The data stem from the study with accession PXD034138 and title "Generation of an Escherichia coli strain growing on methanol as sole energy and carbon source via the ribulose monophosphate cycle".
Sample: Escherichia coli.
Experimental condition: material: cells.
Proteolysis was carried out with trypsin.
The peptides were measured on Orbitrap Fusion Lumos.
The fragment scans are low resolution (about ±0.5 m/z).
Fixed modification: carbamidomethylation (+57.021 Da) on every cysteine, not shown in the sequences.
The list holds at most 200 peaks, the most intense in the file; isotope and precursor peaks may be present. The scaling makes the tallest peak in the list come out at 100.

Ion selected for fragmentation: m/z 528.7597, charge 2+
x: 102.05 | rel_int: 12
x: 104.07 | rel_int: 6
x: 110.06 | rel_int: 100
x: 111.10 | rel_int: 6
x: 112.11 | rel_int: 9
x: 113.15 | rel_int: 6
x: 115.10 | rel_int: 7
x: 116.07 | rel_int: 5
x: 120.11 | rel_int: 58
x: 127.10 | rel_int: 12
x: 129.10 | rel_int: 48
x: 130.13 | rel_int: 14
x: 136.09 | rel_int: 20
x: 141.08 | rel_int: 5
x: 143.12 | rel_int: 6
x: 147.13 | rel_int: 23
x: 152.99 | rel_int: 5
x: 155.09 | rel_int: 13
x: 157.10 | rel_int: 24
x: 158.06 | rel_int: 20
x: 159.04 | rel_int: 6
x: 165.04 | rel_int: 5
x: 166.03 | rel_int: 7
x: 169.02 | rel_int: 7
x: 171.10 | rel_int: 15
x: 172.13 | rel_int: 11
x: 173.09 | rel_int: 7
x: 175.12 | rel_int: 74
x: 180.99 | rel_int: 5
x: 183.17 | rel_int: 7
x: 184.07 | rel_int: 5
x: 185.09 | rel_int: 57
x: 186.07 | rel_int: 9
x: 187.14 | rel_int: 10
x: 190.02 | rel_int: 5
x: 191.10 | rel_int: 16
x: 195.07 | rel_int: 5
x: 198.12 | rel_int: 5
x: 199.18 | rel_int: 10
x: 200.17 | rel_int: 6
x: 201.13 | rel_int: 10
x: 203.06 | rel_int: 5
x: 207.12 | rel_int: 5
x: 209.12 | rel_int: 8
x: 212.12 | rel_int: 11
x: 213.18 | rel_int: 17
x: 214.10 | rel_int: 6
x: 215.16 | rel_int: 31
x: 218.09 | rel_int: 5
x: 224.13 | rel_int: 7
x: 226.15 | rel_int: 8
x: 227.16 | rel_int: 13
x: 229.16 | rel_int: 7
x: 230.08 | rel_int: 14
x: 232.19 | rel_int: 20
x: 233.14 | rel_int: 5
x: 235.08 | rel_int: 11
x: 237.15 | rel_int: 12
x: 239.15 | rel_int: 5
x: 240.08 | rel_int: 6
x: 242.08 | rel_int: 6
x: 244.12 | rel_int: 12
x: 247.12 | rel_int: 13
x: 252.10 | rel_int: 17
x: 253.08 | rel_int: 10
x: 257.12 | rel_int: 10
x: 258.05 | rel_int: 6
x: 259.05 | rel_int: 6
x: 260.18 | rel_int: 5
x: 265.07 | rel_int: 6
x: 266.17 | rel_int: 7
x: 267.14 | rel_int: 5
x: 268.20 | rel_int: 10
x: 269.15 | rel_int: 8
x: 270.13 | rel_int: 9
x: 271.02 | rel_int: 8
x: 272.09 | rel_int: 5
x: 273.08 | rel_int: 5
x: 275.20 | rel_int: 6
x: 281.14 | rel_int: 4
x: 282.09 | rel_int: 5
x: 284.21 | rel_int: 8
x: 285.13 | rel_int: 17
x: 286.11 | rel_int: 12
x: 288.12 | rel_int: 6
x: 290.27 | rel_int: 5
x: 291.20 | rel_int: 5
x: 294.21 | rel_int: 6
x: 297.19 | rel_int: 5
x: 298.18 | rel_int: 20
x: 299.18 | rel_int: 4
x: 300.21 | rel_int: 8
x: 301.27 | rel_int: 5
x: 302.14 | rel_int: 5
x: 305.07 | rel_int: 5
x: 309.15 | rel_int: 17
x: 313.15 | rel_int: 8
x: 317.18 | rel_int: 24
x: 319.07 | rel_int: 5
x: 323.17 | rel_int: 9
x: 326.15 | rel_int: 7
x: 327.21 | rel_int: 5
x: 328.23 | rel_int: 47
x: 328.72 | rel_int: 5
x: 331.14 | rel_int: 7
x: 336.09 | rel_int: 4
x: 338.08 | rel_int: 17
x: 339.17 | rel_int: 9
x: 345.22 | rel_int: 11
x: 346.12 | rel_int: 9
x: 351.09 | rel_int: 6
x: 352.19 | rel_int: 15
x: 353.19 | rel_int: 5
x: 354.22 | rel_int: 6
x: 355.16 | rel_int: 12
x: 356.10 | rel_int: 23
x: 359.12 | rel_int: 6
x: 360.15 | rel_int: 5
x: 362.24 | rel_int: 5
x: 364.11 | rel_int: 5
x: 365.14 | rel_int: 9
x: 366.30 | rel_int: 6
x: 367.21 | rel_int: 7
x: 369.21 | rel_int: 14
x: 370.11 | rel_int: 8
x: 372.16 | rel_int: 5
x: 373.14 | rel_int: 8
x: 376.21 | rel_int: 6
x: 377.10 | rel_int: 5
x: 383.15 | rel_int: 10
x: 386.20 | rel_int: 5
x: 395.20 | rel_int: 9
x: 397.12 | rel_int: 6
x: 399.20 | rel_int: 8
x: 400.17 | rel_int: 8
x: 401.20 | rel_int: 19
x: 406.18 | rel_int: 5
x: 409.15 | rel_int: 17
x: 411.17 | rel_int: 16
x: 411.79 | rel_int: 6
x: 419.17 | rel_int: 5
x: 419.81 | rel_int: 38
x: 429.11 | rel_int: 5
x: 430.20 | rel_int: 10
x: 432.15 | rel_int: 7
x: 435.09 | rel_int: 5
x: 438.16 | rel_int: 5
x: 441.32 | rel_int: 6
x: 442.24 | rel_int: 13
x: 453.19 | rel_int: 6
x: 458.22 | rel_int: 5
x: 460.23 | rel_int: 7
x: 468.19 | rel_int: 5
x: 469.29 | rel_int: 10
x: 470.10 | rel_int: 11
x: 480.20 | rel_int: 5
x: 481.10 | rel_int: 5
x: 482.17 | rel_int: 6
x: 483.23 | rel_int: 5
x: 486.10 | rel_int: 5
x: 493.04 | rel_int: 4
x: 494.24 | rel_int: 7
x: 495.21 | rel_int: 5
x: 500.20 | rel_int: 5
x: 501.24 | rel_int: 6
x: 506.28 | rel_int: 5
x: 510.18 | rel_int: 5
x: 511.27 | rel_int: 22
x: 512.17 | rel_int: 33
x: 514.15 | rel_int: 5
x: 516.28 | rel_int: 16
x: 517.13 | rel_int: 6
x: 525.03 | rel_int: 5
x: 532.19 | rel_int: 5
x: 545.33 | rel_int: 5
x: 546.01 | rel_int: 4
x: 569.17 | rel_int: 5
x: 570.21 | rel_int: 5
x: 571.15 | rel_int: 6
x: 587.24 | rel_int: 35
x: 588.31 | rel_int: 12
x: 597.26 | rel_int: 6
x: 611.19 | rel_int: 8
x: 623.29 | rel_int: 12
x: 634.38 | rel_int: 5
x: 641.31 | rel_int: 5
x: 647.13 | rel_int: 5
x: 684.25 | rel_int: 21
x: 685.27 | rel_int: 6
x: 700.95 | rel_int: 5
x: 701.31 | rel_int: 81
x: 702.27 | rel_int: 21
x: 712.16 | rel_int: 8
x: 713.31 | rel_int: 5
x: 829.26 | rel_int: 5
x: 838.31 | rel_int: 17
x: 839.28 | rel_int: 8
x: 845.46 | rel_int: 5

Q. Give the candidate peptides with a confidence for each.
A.
1. AFHNAFHGR [firm]

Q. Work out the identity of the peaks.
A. 110.06 imm H | 701.31 y6 | 175.12 y1 | 120.11 imm F | 328.23 a3 | 419.81 y7++ | 587.24 y5 | 157.10 y1-H2O | 356.10 b3 | 684.25 y6-NH3 | 702.27 y6 isotope | 232.19 y2 | 338.08 b3-H2O | 838.31 y7 | 191.10 a2 | 516.28 y4 | 352.19 y3-NH3 | 369.21 y3 | 588.31 y5 isotope | 470.10 b4 | 201.13 b2-H2O | 839.28 y7 isotope | 453.19 b4-NH3 | 517.13 y4 isotope | 685.27 y6-NH3 isotope | 353.19 y3-NH3 isotope